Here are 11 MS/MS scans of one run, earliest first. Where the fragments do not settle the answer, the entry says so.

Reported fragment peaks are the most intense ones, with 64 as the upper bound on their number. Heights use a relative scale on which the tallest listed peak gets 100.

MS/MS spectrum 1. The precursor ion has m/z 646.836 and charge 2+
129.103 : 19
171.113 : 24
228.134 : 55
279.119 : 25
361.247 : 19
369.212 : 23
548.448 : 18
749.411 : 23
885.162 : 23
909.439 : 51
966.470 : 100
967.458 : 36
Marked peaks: 909.439: y10, 966.470: y11 +G, 171.113: b2 +AV, 228.134: b3 +G
Candidate sequences:
1. AVGVGPGSSAGSNAR(+6.02) 90%
Bond coverage: 4 of 14 | Source protein: Tight junction protein ZO-3 (TJP3, O95049)

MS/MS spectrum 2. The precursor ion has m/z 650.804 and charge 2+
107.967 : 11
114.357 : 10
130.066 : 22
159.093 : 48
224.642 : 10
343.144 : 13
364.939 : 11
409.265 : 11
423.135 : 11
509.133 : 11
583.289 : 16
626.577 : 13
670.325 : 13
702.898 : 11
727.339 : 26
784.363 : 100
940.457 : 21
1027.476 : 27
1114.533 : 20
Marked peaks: 583.289: y7, 670.325: y8 +S, 727.339: y9 +G, 784.363: y10 +G, 940.457: y12 +GV, 1027.476: y13 +S, 1114.533: y14 +S, 343.144: b3-H2O, 159.093: imm W
Candidate sequences:
1. WSSGVGGSGGGSSGR(+6.02) 99%
Bond coverage: 7 of 14 | Source protein: E3 ubiquitin-protein ligase UBR5 (UBR5, O95071)

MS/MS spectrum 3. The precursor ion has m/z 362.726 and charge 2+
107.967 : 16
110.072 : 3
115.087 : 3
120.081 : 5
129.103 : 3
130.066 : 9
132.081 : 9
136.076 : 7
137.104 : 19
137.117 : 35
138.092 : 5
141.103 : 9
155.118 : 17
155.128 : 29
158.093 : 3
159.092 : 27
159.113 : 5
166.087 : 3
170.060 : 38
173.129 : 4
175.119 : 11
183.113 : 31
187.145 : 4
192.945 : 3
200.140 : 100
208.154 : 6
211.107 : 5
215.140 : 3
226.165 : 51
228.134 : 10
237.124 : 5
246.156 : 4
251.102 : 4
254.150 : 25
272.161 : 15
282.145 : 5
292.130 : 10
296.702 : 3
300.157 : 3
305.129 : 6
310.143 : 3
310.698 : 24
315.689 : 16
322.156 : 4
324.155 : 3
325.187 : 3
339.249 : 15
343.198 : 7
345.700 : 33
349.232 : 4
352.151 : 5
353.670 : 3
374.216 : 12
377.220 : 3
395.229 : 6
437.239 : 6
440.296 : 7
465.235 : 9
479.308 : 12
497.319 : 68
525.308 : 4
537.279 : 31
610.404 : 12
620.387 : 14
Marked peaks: 155.128: y1 +K(+8.01), 226.165: y2 +A, 339.249: y3 +I, 440.296: y4 +T, 497.319: y5 +G, 610.404: y6 +L, 228.134: b2 +NL, 137.117: y1-H2O, 208.154: y2-H2O, 479.308: y5-H2O, 296.702: y6-H2O^2, 211.107: b2-NH3, 200.140: a2, 254.150: int LGT-H2O, 272.161: int LGT, 343.198: int GTIA
Candidate sequences:
1. NLGTIAK(+8.01) 99%
Bond coverage: 6 of 6

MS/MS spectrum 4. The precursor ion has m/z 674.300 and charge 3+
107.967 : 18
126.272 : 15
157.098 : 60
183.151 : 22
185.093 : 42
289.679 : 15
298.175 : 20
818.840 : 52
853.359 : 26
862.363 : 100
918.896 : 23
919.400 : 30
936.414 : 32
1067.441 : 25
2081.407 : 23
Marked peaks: 936.414: y10, 818.840: y18^2, 862.363: y19^2 +S, 918.896: y20^2 +I, 185.093: b2 +SP, 298.175: b3 +I, 919.400: y10-NH3, 853.359: y19-H2O^2, 157.098: a2
Candidate sequences:
1. SPISSGSGGSHMSGTSSSSGMK(+8.01) 60%
2. another sequence or form 40%

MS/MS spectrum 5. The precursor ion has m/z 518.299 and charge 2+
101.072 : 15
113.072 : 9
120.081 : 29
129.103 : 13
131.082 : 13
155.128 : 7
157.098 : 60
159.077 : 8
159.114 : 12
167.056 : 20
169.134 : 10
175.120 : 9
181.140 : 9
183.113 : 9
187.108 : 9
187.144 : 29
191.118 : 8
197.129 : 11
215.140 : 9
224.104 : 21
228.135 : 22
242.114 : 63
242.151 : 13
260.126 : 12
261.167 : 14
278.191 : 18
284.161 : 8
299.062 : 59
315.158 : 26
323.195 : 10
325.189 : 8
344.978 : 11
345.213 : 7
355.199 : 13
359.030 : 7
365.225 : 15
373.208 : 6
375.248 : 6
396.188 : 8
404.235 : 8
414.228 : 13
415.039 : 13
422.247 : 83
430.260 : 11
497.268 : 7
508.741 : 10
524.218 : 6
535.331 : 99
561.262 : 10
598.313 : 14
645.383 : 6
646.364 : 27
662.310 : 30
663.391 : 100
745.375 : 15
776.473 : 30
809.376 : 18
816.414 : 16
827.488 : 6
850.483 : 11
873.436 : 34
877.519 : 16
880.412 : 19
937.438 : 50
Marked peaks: 181.140: y1 +R(+6.02), 278.191: y2 +P, 365.225: y3 +S, 422.247: y4 +G, 535.331: y5 +L, 663.391: y6 +Q, 776.473: y7 +L, 877.519: y8 +T, 159.077: b2 +AS, 260.126: b3 +T, 373.208: b4 +L, 261.167: y2-NH3, 404.235: y4-H2O, 645.383: y6-H2O, 646.364: y6-NH3, 323.195: y6-H2O^2, 430.260: y8-H2O^2, 242.114: b3-H2O, 355.199: b4-H2O, 131.082: a2, 345.213: a4, 187.144: int TL-CO, 197.129: int TL-H2O, 215.140: int TL, 242.151: int LQ, 101.072: imm Q
Candidate sequences:
1. ASTLQLGSPR(+6.02) 99%
Bond coverage: 8 of 9 | Source protein: FAST kinase domain-containing protein 5, mitochondrial (FASTKD5, Q7L8L6)

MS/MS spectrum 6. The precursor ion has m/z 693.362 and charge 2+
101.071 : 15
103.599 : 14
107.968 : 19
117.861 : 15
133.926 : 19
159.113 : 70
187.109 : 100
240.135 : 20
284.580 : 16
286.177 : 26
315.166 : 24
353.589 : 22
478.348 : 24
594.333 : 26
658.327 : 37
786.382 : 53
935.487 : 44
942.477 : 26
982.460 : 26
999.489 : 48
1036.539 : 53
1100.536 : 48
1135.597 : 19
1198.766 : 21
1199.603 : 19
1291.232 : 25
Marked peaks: 658.327: y6, 786.382: y7 +Q, 942.477: y9 +GV, 999.489: y10 +G, 1100.536: y11 +T, 1199.603: y12 +V, 187.109: b2 +SV, 286.177: b3 +V, 982.460: y10-NH3, 1036.539: y11-CH4SO, 159.113: a2, 315.166: int VQS, 101.071: imm Q
Candidate sequences:
1. SVVTGGVQSVM(+15.99)GSR(+6.02) 90%
Bond coverage: 6 of 13 | Source protein: Perilipin-3 (PLIN3, O60664)

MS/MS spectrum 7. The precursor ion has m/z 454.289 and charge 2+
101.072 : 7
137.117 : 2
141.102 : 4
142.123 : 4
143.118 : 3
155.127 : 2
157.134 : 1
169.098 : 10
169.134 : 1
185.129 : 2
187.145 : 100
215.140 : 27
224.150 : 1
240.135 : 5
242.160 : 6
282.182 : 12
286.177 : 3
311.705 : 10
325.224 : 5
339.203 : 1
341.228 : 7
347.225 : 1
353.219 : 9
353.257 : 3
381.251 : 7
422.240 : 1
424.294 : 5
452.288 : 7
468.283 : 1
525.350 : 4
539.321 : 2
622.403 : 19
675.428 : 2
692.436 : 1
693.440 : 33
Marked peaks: 155.127: y1 +K(+8.01), 242.160: y2 +S, 341.228: y3 +V, 525.350: y5 +AL, 622.403: y6 +P, 311.705: y6^2, 693.440: y7 +A, 347.225: y7^2, 215.140: b2 +TI, 286.177: b3 +A, 137.117: y1-H2O, 224.150: y2-H2O, 675.428: y7-H2O, 187.145: a2, 141.102: int AP-CO, 157.134: int IA-CO, 169.098: int AP, 185.129: int IA, 240.135: int APA, 282.182: int IAP, 353.219: int IAPA, 381.251: int PALV, 468.283: int PALVS
Candidate sequences:
1. TIAPALVSK(+8.01) 99%
Bond coverage: 6 of 8 | Source protein: Alpha-enolase (ENO1, P06733)

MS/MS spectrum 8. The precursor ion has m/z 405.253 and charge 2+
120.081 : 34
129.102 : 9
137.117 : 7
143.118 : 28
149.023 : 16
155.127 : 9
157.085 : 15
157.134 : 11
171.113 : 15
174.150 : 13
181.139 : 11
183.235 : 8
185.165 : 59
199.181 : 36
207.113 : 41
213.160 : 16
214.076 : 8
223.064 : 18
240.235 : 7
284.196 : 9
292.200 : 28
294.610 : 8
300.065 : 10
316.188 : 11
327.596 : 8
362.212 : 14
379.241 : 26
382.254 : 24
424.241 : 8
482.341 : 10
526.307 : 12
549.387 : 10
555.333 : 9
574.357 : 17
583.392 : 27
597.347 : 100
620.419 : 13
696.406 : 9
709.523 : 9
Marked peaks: 181.139: y1 +R(+6.02), 379.241: y3 +PT, 526.307: y4 +F, 597.347: y5 +A, 696.406: y6 +V, 213.160: b2 +LV, 284.196: b3 +A, 362.212: y3-NH3, 185.165: a2, 143.118: int VA-CO, 171.113: int VA, 120.081: imm F
Candidate sequences:
1. LVAFPTR(+6.02) 99%
Bond coverage: 5 of 6 | Source protein: Guided entry of tail-anchored proteins factor 1 (GET1, O00258)

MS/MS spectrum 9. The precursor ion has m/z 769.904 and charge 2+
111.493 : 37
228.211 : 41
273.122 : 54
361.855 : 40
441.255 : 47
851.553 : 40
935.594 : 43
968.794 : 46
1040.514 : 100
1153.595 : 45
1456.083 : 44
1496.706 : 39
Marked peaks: 441.255: y3 +PYR(+6.02), 1040.514: y8, 1153.595: y9 +L, 273.122: b3 +ANS
Candidate sequences:
1. ANSLLNQTQQPYR(+6.02) 75%
2. another sequence or form 25%

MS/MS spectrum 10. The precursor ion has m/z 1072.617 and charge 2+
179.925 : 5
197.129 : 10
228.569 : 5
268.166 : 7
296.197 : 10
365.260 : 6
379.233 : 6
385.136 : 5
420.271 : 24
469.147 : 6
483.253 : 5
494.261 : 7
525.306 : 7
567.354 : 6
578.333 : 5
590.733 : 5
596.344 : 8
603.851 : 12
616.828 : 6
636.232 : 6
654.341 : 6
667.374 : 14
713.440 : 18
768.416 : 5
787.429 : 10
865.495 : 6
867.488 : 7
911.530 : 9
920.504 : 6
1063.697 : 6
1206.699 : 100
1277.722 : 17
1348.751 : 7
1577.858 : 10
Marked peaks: 420.271: y4, 713.440: y7 +PPV, 911.530: y9 +PT, 1206.699: y12 +PPT, 603.851: y12^2, 1277.722: y13 +A, 1348.751: y14 +A, 1577.858: y16 +TQ, 567.354: b6, 867.488: b9 +TQA, 920.504: b10-H2O, 197.129: int PV, 268.166: int VAP, 296.197: int PVV, 494.261: int PPTPT
Candidate sequences:
1. TVAPVVTQAAPPTPTPPVPPAK(+8.01) 90%
Bond coverage: 7 of 21 | Source protein: Ras-associated and pleckstrin homology domains-containing protein 1 (RAPH1, Q70E73)

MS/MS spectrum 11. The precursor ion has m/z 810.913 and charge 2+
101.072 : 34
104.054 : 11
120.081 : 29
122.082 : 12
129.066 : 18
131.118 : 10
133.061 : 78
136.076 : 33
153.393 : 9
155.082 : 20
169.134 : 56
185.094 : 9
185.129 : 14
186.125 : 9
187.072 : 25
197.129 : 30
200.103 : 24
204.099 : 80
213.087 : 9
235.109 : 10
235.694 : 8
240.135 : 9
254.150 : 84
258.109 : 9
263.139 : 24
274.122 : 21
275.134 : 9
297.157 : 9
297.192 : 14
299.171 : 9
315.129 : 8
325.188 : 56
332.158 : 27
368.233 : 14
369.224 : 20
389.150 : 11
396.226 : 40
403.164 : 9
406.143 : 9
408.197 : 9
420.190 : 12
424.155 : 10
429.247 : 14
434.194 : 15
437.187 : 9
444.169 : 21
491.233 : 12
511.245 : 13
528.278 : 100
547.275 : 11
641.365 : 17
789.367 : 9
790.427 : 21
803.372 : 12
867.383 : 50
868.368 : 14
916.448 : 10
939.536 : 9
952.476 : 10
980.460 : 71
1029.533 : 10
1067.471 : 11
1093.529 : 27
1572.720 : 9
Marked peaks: 133.061: y1 +N, 204.099: y2 +A, 275.134: y3 +A, 332.158: y4 +G, 528.278: y6 +PV, 641.365: y7 +L, 185.129: b2 +LA, 867.383: b7, 980.460: b8 +I, 187.072: y2-NH3, 258.109: y3-NH3, 315.129: y4-NH3, 803.372: b7-CH4SO, 129.066: int GA, 169.134: int PV-CO, 197.129: int PV, 200.103: int GAA, 254.150: int PVG, 299.171: int VGAA, 325.188: int PVGA, 389.150: int MQE, 396.226: int PVGAA, 406.143: int EFM(+15.99)-H2O, 408.197: int FM(+15.99)I, 424.155: int EFM(+15.99), 101.072: imm Q, 104.054: imm M, 120.081: imm F
Candidate sequences:
1. LAMQEFM(+15.99)ILPVGAAN 65%
2. LAM(+15.99)QEFMILPVGAAN 30%
Source protein: Alpha-enolase (ENO1, P06733)

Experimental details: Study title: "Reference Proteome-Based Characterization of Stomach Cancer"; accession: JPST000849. The sample is from Homo sapiens. Proteins were cut into peptides with trypsin. Fragmentation was carried out by HCD, with Q Exactive as the instrument.